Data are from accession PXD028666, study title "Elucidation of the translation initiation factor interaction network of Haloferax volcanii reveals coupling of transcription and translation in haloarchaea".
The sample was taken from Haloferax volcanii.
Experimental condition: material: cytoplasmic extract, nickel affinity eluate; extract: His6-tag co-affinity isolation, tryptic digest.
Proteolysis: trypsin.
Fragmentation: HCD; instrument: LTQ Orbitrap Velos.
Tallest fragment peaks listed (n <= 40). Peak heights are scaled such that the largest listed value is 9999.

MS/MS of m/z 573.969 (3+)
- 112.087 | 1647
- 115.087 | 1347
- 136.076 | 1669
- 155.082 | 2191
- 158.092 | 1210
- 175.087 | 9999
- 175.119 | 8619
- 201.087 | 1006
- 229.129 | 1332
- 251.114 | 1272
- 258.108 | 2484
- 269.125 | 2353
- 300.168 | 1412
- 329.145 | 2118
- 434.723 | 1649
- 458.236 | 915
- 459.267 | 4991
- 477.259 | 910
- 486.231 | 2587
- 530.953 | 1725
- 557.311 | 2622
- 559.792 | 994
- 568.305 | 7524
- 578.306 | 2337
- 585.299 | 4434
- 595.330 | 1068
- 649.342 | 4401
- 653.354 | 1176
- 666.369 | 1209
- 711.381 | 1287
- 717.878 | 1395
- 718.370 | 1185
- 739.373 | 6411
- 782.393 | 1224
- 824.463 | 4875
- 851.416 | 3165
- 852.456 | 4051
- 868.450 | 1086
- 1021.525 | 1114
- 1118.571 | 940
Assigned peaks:
175.12: y1
595.33: y4
666.37: y5
868.45: y6
434.72: y6^2+
568.31: y9^2+
653.35: y11^2+
717.88: y12^2+
530.95: y13^3+
486.23: b4
585.30: b5
739.37: b7
852.46: b8
158.09: y1-NH3
477.26: y3-NH3
578.31: y4-NH3
649.34: y5-NH3
851.42: y6-NH3
1021.53: y8-NH3
1118.57: y9-NH3
559.79: y9-NH3^2+
269.13: b2-NH3
458.24: a4
711.38: a7
824.46: a8
155.08: internal PG
201.09: internal EA
112.09: immonium R-NH3
136.08: immonium Y
Candidate peptides:
1. EREAVPGLW[Oxidation]ATYRR - 75%
Measured neutral mass: 1718.885 Da